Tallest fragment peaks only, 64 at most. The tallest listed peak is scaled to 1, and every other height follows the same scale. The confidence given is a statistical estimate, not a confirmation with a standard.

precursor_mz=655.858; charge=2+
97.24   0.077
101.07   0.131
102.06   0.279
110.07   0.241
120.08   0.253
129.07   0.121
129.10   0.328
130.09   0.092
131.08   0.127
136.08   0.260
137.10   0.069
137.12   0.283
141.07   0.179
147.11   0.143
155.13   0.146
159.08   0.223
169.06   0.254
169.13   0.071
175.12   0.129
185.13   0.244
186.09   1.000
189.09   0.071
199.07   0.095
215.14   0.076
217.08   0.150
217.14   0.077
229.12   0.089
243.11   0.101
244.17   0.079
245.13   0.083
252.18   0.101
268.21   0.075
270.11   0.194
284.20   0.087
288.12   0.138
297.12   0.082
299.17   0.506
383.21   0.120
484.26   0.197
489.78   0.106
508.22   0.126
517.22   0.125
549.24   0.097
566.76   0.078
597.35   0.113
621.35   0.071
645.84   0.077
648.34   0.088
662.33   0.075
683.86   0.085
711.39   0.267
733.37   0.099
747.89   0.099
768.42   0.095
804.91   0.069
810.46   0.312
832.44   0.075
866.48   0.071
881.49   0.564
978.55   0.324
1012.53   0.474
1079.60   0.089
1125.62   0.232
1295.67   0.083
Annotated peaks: 155.13 is y1 +K[Label:13C(6)15N(2)], 383.21 is y3 +NN, 484.26 is y4 +T, 597.35 is y5 +L, 711.39 is y6 +N, 810.46 is y7 +V, 881.49 is y8 +A, 1012.53 is y9 +M, 1125.62 is y10 +L, 186.09 is b2 +GQ, 299.17 is b3 +L, 137.12 is y1-H2O, 169.06 is b2-NH3, 101.07 is imm. Q
Putative peptide: GQLMAVNLTNNK[Label:13C(6)15N(2)] - near certain, 99%
Modifications: a heavy SILAC label on K12
Calculated mass: 1309.6904 Da
Matched intensity: 42%
Bond coverage: 9 of 11
Measured neutral mass: 1309.701 Da
Residues the ladder does not order: G1-Q2

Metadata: The sample derives from Drosophila melanogaster. Sample conditions: strain: S2R+; material: cells; silac mix: Hakai knockdown (heavy) vs lacZ control knockdown (light), forward. Digestion of the proteins employed trypsin. Which instrument and fragmentation? Q Exactive Plus and HCD.